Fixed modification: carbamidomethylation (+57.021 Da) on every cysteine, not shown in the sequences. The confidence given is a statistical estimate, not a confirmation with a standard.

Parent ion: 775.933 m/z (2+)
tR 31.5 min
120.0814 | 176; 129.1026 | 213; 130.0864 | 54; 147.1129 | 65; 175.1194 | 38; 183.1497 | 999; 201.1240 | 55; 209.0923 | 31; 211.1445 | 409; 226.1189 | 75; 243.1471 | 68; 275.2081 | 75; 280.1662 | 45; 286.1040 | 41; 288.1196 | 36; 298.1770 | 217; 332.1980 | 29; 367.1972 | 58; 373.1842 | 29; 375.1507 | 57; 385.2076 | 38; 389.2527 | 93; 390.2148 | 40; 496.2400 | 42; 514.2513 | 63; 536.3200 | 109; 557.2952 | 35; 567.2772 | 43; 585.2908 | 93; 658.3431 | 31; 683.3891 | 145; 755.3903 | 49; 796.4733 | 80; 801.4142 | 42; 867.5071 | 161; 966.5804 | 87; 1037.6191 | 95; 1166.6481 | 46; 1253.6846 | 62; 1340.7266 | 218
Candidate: PLSSEAVALFFNKK - 99%
Theoretical neutral mass: 1549.8504 Da; Explained intensity: 93%; Bond coverage: 12 of 13; From protein: Scleritin (I1VRM5); Location: 44-57; Neutral mass: 1549.851 Da; Cleavage: one end was not made by the enzyme
Identified fragments:
| m/z | ion |
|---|---|
| 183.1497 | a2 |
| 211.1445 | b2 |
| 1340.7266 | y12 |
| 298.1770 | b3 |
| 129.1026 | y1-H2O |
| 120.0814 | imm F |
| 867.5071 | y7 |
| 683.3891 | y5 |
| 536.3200 | y4 |
| 1037.6191 | y9 |
| 389.2527 | y3 |
| 585.2908 | b6 |
| 966.5804 | y8 |
| 796.4733 | y6 |
| 275.2081 | y2 |
| 243.1471 | int NK |
| 147.1129 | y1 |
| 514.2513 | b5 |
| 1253.6846 | y11 |
| 367.1972 | b4-H2O |
| 375.1507 | int SSEA |
| 201.1240 | int LS |
| 130.0864 | y1-NH3 |
| 755.3903 | b8 |
| 1166.6481 | y10 |
| 280.1662 | b3-H2O |
| 567.2772 | b6-H2O |
| 496.2400 | b5-H2O |
| 390.2148 | int FNK |
| 385.2076 | b4 |
| 288.1196 | int SEA |
| 557.2952 | a6 |
| 332.1980 | int ALF |

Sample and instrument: The sample analysed here came from Corallium rubrum. Conditions of this sample: material: sclerites; extract: insoluble organic matrix (acetic acid insoluble); setting: aquarium-cultured colonies, 18 °C seawater. enzyme=trypsin. MS instrument: Q Exactive HF.